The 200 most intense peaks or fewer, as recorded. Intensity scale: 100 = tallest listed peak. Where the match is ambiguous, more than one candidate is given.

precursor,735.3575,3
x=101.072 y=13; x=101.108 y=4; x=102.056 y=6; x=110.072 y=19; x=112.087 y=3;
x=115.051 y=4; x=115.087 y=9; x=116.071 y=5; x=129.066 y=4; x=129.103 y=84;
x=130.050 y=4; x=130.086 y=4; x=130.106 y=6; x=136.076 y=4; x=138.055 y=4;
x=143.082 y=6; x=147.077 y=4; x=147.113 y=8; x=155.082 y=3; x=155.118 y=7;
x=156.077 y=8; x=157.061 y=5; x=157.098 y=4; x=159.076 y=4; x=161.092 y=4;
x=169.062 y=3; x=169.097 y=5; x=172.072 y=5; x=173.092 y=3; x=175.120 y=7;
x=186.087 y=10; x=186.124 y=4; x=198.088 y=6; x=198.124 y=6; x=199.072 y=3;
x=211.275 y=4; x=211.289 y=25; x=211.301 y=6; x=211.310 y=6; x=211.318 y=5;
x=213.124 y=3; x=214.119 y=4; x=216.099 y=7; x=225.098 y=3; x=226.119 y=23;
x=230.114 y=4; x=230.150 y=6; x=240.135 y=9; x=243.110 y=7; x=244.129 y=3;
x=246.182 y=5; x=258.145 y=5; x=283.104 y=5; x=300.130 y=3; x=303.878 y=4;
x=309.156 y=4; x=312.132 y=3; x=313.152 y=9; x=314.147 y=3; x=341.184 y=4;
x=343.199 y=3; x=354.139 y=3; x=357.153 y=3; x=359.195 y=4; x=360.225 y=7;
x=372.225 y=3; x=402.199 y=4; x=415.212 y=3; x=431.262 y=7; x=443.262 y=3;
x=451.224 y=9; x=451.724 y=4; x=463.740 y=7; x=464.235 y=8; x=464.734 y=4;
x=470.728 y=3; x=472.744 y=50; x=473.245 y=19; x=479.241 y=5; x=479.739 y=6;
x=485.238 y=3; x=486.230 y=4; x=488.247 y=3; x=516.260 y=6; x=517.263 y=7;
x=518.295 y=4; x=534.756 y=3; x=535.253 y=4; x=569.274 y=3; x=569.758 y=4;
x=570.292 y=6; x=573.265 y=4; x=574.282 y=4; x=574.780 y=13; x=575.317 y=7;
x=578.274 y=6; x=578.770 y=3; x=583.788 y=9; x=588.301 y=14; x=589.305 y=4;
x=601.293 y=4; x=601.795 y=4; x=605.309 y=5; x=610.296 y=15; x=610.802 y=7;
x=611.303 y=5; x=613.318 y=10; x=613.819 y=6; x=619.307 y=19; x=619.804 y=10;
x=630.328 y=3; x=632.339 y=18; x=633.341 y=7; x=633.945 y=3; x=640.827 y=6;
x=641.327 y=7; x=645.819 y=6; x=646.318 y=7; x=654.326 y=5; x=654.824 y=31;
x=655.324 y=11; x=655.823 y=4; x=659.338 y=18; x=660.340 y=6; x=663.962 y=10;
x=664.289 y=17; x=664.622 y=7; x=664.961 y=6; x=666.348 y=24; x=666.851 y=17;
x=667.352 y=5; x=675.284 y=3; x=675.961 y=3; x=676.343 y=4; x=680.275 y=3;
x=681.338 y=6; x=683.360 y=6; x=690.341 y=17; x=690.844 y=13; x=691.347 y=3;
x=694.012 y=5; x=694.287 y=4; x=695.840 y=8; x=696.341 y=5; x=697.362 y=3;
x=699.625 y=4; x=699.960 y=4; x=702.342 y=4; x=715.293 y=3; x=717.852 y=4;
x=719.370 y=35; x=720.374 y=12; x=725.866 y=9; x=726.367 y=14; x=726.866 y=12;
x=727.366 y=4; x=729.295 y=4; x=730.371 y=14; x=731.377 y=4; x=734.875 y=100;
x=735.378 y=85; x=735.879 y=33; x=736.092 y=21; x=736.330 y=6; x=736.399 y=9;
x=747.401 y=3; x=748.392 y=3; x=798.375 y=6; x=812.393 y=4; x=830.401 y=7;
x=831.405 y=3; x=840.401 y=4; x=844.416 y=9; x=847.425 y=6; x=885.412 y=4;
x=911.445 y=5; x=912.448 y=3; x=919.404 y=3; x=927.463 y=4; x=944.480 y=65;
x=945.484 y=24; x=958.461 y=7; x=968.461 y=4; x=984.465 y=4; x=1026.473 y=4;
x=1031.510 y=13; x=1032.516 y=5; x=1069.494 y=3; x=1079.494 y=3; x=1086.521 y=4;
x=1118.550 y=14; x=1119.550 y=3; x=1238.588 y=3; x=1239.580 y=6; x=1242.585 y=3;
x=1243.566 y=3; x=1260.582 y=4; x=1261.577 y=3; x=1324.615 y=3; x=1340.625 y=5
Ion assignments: y1 = 147.113, y2 = 246.182, y3 = 360.225, y4 = 431.262, y5 = 518.295, y6 = 575.317, y7 = 632.339, y8 = 719.370, y9 = 847.425, y10 = 944.480, y10(2+) = 472.744, y11 = 1031.510, y11(2+) = 516.260, y12 = 1118.550, b2 = 258.145, b3 = 359.195, b5 = 517.263, b6 = 588.301, b7 = 659.338, b8 = 730.371, b9 = 844.416, b10(2+) = 451.224, b11 = 958.461, b11(2+) = 479.739, b12 = 1086.521, b14 = 1260.582, y1-18 = 129.103, y1-17 = 130.086, y3-17 = 343.199, y8-17 = 702.342, y9-17 = 830.401, y9-18(2+) = 415.212, y10-17 = 927.463, y10-18(2+) = 463.740, y10-17(2+) = 464.235, b2-18 = 240.135, b3-18 = 341.184, b6-18 = 570.292, b7-18 = 641.327, b11-18(2+) = 470.728, b12-17 = 1069.494, b12-18(2+) = 534.756, b12-17(2+) = 535.253, b13-18(2+) = 578.274, b14-18 = 1242.585, b14-17 = 1243.566, a1 = 101.108, a2 = 230.150, internal GG = 115.051, internal AA-28 = 115.087, internal AA = 143.082, internal SA = 159.076, internal NG = 172.072, internal AN = 186.087, internal NV-28 = 186.124, internal QS-18 = 198.088, internal PQ-28 = 198.124, internal NV = 214.119, internal QS = 216.099, internal PQ = 226.119, internal SAA = 230.114, internal ANG = 243.110, internal ANGG = 300.130, internal SPQ = 313.152, internal AANG = 314.147, internal NGGQ = 357.153, immonium Q = 101.072, immonium E = 102.056, y1-18 iso1 = 130.106, b10(2+) iso1 = 451.724, y10-17(2+) iso1 = 464.734, y10(2+) iso1 = 473.245, b13-18(2+) iso1 = 578.770, b6 iso1 = 589.305, y7 iso1 = 633.341, b7 iso1 = 660.340, y8 iso1 = 720.374, b8 iso1 = 731.377, y9-17 iso1 = 831.405, y10 iso1 = 945.484, y11 iso1 = 1032.516, y12 iso1 = 1119.550, b14 iso1 = 1261.577
First choice: KETSAAAANGGQSSPQSGGSANVK
Posterior probability: 0.99
PTMs: none
Calculated monoisotopic mass: 2203.0465 Da
Mass error: +1.9 ppm
Measured neutral mass: 2203.051 Da

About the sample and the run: Biological source: Macrostomum lignano. Experimental condition: strain: DV1; material: tail tissue; extract: deglycosylated. Digestion was done with Lys-N. Instrument: Q Exactive (fragmentation by HCD).